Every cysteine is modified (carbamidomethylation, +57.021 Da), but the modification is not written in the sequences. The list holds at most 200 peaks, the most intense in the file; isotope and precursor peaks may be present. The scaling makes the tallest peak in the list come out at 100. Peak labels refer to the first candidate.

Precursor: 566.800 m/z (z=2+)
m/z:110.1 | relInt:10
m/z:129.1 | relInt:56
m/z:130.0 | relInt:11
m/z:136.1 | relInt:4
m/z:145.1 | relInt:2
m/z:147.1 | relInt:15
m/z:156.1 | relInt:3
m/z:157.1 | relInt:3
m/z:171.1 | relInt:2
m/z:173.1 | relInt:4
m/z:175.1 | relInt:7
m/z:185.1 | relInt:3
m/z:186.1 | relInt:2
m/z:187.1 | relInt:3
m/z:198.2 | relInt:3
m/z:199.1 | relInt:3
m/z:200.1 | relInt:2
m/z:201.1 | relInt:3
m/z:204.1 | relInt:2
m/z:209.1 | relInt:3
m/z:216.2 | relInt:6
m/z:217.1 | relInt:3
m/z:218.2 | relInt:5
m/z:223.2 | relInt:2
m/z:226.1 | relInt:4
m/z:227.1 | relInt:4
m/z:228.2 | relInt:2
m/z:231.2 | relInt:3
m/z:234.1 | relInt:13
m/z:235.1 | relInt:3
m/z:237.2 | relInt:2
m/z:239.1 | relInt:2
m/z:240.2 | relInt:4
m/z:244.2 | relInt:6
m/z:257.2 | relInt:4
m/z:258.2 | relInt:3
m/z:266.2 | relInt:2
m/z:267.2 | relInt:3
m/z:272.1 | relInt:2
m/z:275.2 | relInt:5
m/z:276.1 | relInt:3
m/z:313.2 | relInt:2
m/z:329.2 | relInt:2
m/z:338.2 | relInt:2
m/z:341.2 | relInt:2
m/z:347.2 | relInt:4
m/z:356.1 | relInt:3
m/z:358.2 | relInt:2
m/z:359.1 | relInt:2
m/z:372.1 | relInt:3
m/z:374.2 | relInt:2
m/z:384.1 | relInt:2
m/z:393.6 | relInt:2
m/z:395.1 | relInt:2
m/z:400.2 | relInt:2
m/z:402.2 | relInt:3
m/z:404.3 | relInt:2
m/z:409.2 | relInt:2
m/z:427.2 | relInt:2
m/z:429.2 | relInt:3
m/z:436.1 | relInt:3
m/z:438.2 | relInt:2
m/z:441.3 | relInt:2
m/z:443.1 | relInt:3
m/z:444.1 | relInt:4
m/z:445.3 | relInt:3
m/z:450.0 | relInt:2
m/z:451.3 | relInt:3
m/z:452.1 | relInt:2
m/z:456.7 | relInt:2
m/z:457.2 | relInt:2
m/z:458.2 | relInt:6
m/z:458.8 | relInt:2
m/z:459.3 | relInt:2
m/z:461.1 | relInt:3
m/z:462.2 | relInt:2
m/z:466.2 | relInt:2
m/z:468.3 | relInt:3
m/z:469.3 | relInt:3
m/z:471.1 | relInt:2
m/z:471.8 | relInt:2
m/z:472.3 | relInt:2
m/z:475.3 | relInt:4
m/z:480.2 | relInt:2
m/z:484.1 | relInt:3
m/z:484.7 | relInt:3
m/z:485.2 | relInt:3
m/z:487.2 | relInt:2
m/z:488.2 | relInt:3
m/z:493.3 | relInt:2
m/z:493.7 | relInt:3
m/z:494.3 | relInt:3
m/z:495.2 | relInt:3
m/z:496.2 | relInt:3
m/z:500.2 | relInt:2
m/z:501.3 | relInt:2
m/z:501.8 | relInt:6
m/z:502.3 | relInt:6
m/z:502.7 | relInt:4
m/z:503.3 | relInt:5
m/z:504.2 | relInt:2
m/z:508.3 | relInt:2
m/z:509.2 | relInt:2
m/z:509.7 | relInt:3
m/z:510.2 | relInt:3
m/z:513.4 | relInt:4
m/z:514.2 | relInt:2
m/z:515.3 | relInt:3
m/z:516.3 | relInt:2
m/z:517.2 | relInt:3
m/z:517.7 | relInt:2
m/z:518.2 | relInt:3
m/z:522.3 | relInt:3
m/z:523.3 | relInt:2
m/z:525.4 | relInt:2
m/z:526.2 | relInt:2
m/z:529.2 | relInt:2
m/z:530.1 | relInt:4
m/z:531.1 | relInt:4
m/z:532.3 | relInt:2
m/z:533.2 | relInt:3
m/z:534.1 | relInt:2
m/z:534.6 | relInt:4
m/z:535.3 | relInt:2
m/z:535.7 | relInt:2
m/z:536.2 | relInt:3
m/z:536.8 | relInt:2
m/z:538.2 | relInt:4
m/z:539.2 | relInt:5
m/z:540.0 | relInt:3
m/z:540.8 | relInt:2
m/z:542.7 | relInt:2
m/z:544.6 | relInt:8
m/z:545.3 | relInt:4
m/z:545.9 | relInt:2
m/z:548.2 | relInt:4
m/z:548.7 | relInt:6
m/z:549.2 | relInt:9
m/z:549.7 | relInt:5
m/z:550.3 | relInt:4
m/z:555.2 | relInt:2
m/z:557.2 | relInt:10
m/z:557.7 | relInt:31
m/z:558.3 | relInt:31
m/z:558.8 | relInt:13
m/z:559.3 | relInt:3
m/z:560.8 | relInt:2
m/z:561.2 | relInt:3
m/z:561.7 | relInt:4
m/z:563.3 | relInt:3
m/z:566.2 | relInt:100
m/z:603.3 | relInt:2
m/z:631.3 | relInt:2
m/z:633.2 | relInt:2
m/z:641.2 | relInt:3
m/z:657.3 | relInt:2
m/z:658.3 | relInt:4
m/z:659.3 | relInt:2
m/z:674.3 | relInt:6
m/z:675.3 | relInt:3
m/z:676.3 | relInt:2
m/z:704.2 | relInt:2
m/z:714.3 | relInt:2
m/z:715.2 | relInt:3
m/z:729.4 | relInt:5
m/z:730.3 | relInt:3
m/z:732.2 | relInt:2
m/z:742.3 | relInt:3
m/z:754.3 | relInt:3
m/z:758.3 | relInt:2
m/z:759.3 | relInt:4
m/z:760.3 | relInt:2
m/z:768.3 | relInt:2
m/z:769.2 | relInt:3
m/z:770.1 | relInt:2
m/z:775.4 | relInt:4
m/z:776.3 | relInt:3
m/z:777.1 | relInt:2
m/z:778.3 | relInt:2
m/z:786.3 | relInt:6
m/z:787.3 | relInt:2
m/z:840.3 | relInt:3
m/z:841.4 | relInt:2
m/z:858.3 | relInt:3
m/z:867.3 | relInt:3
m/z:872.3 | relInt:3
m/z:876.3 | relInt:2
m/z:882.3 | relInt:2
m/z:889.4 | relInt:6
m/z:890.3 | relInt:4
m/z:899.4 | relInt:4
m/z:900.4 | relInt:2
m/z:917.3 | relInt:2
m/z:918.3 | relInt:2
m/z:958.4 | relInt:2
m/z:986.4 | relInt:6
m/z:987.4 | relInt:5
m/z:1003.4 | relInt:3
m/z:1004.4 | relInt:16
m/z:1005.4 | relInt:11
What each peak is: y1 +K (147.1), y2 +S (234.1), y3 +I (347.2), y4 +Q (475.3), y5 +Q (603.3), y6 +A (674.3), y7 +T (775.4), y8 +N (889.4), y9 +D (1004.4), b2 +KD (244.2), b3 +N (358.2), b6 +TAQ (658.3), b7 +Q (786.3), b8 +I (899.4), b9 +S (986.4), y1-H2O (129.1), y4-NH3 (458.2), b2-H2O (226.1), b7-H2O (768.3), a5 (502.3), prec-H2O++ (557.7), b6 iso1 (659.3), y6 iso1 (675.3), b7 iso1 (787.3), y8 iso1 (890.3), b8 iso1 (900.4), y9 iso1 (1005.4)
Peptide call: KDNTAQQISK
Conf.: almost certain, 99%
Modifications: none; Calculated mass: 1131.5884 Da; Intensity explained: 26%; Cleavages seen: 9 of 9; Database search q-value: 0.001; Observed mass: 1131.585 Da; Order taken from the database: none

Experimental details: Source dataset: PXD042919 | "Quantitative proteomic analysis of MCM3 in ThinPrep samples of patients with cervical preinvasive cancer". The origin of the sample is Homo sapiens. Proteolytic enzyme: trypsin. Fragment tolerance: 0.5 m/z.